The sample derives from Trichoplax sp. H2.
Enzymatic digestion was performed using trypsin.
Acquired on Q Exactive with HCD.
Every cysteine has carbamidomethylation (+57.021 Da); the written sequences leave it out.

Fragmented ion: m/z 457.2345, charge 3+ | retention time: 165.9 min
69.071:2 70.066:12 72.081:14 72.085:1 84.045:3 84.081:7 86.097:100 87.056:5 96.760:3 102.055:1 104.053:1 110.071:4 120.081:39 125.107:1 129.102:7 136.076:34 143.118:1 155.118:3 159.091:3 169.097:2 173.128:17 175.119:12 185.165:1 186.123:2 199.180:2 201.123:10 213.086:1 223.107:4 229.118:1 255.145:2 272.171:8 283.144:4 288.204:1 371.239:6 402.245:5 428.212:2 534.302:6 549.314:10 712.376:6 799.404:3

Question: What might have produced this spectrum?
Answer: KSPDFNFYVPR
Conf.: confident

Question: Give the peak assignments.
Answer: 175.12 y1 | 272.17 y2 | 371.24 y3 | 186.12 y3^2 | 534.30 y4 | 428.21 b4 | 255.15 y2-NH3 | 70.07 imm P | 72.08 imm V | 84.08 imm K-NH3 | 87.06 imm N | 120.08 imm F | 136.08 imm Y
Likely co-fragmented peptide: LSYFNLR (2+), giving 201.12 b2 | 288.20 y2 | 402.25 y3 | 549.31 y4 | 712.38 y5 | 799.40 y6